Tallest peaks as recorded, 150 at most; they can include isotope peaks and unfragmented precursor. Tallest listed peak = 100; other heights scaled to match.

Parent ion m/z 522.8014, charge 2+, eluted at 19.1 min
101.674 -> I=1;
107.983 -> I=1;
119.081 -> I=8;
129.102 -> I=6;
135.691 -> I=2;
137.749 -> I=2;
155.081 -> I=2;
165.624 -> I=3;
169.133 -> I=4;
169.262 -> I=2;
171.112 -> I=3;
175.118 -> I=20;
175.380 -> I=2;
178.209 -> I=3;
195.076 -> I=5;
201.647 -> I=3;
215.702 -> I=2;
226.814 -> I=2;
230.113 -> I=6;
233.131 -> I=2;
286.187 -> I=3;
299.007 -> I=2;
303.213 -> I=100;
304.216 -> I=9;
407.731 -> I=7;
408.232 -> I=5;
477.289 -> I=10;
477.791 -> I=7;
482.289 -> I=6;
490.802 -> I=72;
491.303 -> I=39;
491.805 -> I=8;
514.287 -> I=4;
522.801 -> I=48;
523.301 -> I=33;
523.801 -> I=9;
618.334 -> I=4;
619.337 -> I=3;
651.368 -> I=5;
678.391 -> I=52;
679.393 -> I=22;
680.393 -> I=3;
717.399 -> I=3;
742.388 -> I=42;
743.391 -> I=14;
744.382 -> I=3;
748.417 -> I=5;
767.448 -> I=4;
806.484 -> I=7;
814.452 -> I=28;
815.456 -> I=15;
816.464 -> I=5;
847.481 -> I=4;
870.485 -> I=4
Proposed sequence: M[+15.9949]IIRPDKR (85%)
Mods: oxidation on M1 | Molecular formula: C44H81N15O12S | Explained intensity: 74% | Bond coverage: 2 of 7 | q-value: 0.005 | Protein match: NADH:ubiquinone reductase (non-electrogenic) (Fjoh_2851, A5FFZ2) | Location: 411-418 | Observed mass: 1043.588 Da | Order not fixed by the main ion series: M1-D6
Matched peaks: 175.118 y1, 233.131 a2, 286.187 y2-17, 303.213 y2, 304.216 y2 M+1, 490.802 precursor-64(2+), 491.303 precursor-64(2+) M+1, 491.805 precursor-64(2+) M+2, 514.287 precursor-17(2+), 522.801 precursor(2+), 523.301 precursor(2+) M+1, 523.801 precursor(2+) M+2, 678.391 b6-64, 679.393 b6-64 M+1, 680.393 b6-64 M+2, 742.388 b6, 743.391 b6 M+1, 767.448 y6-17, 806.484 b7-64, 870.485 b7

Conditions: In terms of species, the sample is from Flavobacterium johnsoniae UW101. Conditions of this sample: strain: UW101; extract: SDS-PAGE gel bands, trypsin digest. Digestion of the proteins employed trypsin. Acquisition was done on Orbitrap Fusion Lumos.